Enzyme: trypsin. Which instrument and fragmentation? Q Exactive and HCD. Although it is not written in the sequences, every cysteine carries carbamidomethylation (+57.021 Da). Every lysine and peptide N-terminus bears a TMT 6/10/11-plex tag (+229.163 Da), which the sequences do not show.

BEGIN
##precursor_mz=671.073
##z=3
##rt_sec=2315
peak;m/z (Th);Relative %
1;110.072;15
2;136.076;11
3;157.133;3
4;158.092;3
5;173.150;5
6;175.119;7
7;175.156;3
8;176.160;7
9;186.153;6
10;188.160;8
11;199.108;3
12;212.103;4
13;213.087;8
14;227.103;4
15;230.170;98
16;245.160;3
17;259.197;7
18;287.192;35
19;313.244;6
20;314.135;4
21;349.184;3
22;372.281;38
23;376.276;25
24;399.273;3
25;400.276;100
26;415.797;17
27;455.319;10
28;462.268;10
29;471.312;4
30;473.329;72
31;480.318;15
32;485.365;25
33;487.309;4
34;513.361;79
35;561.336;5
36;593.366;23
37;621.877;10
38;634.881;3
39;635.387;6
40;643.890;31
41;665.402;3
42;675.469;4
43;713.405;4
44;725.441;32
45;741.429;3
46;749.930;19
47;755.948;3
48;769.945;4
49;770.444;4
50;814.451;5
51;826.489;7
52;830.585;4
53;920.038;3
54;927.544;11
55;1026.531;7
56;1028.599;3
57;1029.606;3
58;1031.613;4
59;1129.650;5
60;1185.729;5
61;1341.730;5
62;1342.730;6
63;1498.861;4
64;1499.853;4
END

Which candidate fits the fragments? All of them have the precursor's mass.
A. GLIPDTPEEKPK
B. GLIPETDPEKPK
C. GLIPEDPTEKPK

(A)
Looking at matched b and y ions, we get 16 for A, 11 for B and 11 for C.

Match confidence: near certain
Assigned peaks:
mz,ion
376.276,y1 +K
473.329,y2 +P
830.585,y3 +K
415.797,y3^2
480.318,y4^2 +E
1185.729,y6 +PE
593.366,y6^2
643.890,y7^2 +T
1498.861,y9 +PD
749.930,y9^2
287.192,b1 +G
400.276,b2 +L
513.361,b3 +I
725.441,b5 +PD
826.489,b6 +T
769.945,b10^2
455.319,y2-H2O
471.312,y4-H2O^2
634.881,y7-H2O^2
259.197,a1
372.281,a2
485.365,a3
665.402,precursor-NH3^3
199.108,int(TP)
213.087,int(PD)
227.103,int(PE)
314.135,int(PDT)
487.309,int(EK)
713.405,int(PEEK)
230.170,whole tag
770.444,b10^2+i
1499.853,y9+i